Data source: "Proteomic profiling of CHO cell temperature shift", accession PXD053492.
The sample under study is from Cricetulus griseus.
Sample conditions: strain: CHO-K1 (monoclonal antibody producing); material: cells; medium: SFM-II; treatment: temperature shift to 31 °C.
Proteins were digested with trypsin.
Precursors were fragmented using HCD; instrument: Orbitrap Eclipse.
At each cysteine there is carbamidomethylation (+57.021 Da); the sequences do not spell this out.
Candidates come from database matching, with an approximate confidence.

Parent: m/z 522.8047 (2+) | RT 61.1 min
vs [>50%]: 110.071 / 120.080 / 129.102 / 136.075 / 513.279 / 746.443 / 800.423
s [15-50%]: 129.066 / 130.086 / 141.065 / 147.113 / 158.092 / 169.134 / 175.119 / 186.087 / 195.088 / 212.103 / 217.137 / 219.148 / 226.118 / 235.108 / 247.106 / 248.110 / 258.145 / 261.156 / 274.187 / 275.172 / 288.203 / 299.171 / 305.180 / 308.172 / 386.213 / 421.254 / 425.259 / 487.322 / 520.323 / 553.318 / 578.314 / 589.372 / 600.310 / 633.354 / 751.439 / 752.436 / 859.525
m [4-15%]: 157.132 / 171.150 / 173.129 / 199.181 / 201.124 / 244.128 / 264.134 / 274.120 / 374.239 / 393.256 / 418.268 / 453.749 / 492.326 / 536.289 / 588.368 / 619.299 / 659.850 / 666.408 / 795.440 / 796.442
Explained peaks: 147.113 = y1 | 305.180 = y3 | 418.268 = y4 | 633.354 = y6 | 746.443 = y7 | 859.525 = y8 | 186.087 = b2 | 299.171 = b3 | 129.102 = y1-H2O | 130.086 = y1-NH3 | 201.124 = y2-NH3 | 308.172 = y6-H2O²⁺ | 421.254 = y8-H2O²⁺ | 158.092 = a2
Possible identities:
1. NALLSQISAK, 99%
Formula: C45H81N13O15
Calculated mass: 1043.5975 Da
Error: -2.5 ppm
Explained intensity: 29%
Bonds covered: 6 of 9
Order not shown by the fragments: N1-A2, S5-Q6, S8-A9
Likely interfering peptide: HGLLVPNNTTDQELQHIR, 4+, precursor 522.02. Ions: 175.119 = y1 | 195.088 = b2 | 288.203 = y2 | 425.259 = y3 | 520.323 = b5 | 553.318 = y4 | 666.408 = y5